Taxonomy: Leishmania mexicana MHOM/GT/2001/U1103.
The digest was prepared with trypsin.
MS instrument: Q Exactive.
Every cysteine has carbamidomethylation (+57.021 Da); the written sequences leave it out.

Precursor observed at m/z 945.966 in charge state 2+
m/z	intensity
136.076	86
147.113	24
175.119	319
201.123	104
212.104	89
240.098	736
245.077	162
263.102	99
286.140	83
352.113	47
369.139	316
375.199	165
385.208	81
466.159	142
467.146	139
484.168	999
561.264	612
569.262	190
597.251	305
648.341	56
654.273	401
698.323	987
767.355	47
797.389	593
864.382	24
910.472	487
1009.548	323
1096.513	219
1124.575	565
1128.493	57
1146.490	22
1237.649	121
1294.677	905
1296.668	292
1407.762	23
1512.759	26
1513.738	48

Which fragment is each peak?
175.119	y1
375.199	y3
561.264	y5
698.323	y6
797.389	y7
910.472	y8
1009.548	y9
1124.575	y10
1237.649	y11
1294.677	y12
1407.762	y13
240.098	b2
369.139	b3
484.168	b4
597.251	b5
654.273	b6
767.355	b7
352.113	b3-NH3
466.159	b4-H2O
467.146	b4-NH3
864.382	b8-H2O
212.104	a2
245.077	ED internal
286.140	DIG internal
385.208	GLDV internal

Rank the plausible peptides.
[Gln->pyro-Glu]-QQEDIGLDVLVHGEAER, firm, 99%

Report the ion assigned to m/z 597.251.
Ion: b5. m/z: 597.251. Corresponds to the first 5 residues (QQEDI), charge 1+.

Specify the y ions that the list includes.
y1, y3, y5, y6, y7, y8, y9, y10, y11, y12 and y13.

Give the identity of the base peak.
m/z 484.168 is identified as b4, representing the first 4 residues (QQED), charge 1+.